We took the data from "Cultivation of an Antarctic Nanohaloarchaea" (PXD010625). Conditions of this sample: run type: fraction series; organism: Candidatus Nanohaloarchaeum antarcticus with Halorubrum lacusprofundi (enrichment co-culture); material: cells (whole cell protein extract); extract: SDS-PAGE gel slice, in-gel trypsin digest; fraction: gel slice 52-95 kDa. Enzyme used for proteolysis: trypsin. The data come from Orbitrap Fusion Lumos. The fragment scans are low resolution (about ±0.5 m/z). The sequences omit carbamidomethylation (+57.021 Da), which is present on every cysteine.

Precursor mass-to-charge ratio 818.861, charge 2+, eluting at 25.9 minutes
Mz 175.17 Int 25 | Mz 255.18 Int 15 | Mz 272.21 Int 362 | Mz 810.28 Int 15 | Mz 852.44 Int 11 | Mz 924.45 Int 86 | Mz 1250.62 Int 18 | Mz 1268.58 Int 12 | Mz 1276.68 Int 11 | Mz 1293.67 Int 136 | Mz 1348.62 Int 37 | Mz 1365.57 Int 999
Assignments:
ion	m/z
b(10)	1365.57
y(2)	272.21
y(10)-NH3	1293.67
b(10)-NH3	1348.62
y(1)	175.17
b(9)	1250.62
y(2)-NH3	255.18
Best hit: YYDNNNFYRDPR - probable
Chemical formula: C73H97N21O23
Theoretical neutral mass: 1635.7066 Da
Matched intensity: 92%
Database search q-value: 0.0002
Neutral mass: 1635.707 Da